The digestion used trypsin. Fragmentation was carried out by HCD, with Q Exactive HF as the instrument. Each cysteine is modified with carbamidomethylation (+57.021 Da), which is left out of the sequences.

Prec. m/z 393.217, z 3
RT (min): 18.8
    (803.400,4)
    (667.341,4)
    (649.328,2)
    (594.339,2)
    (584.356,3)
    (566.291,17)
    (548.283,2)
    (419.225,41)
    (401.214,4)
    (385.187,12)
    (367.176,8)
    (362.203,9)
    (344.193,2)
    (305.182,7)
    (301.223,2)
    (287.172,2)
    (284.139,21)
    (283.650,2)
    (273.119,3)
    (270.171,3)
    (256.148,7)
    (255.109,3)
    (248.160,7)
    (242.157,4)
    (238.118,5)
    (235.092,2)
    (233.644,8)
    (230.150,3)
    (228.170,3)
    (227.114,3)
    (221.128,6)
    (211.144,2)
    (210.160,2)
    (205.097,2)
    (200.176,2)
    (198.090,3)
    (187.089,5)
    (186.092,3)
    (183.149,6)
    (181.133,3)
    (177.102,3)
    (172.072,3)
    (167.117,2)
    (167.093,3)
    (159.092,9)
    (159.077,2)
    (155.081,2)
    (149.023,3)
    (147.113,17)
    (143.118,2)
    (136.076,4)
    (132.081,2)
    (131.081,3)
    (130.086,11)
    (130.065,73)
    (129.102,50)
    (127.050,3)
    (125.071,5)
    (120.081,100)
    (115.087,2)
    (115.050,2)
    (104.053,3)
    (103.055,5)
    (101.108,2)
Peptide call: KVPWTFGGGTK [0.99]
Modifications: none
Chemical formula: C56H84N14O14
Bonds covered: 8 of 10
Residues the ladder does not order: K1-V2, P3-W4
Assigned peaks:
ion	m/z
y1	147.113
y2	248.160
y3	305.182
y4	362.203
y5	419.225
y6	566.291
y6 2+	283.650
y7	667.341
b2	228.170
y1-H2O	129.102
y1-NH3	130.086
y2-H2O	230.150
y3-H2O	287.172
y4-H2O	344.193
y5-H2O	401.214
y6-H2O	548.283
y7-H2O	649.328
b2-H2O	210.160
b2-NH3	211.144
b5-H2O	594.339
a1	101.108
a2	200.176
int GG	115.050
int GT-CO	131.081
int GT	159.077
int GGG	172.072
int FG-CO	177.102
int FG	205.097
int GGGT	273.119
int PW	284.139
int PWT-H2O	367.176
int PWT	385.187
imm. F	120.081
imm. W	159.092